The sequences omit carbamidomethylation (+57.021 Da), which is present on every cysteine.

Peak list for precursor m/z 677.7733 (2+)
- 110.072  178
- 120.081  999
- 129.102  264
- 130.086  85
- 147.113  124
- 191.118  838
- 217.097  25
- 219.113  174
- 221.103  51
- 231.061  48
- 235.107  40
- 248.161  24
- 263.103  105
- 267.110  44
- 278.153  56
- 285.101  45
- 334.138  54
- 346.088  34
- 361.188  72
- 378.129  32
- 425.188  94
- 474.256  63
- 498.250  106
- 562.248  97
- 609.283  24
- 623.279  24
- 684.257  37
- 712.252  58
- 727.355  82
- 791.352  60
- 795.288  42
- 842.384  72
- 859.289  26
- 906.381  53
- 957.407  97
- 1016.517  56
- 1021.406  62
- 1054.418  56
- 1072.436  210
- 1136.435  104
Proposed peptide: AFDDDTQHM[Oxidation]MK
Est. probability: 95%
Precursor mass error: -0.7 ppm
Precursor neutral mass: 1353.532 Da
Order taken from the database: A1-F2, T6-Q7
Annotation:
110.072 → imm H
120.081 → imm F
129.102 → y1-H2O
130.086 → y1-NH3
147.113 → y1
191.118 → a2
219.113 → b2
231.061 → int(DD)
235.107 → int(FD-CO)
263.103 → int(FD)
278.153 → y2
285.101 → int(HM[Oxidation])
334.138 → b3
346.088 → int(DDD)
361.188 → y3-CH4SO
378.129 → int(FDD)
425.188 → y3
498.250 → y4-CH4SO
562.248 → y4
727.355 → y6-CH4SO
791.352 → y6
842.384 → y7-CH4SO
906.381 → y7
957.407 → y8-CH4SO
1021.406 → y8
1072.436 → y9-CH4SO
1136.435 → y9

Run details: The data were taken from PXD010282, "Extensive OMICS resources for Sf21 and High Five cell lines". The study's record names Spodoptera frugiperda and Trichoplusia ni. Recorded for this sample: strain: Sf21; material: cells; extract: tryptic peptides, high pH reversed-phase prefractionated; method: MaxQuant Andromeda peak list, HCD FTMS. Proteolytic enzyme: trypsin. Fragment m/z values are singly charged equivalents where a charge could be assigned, and as recorded otherwise.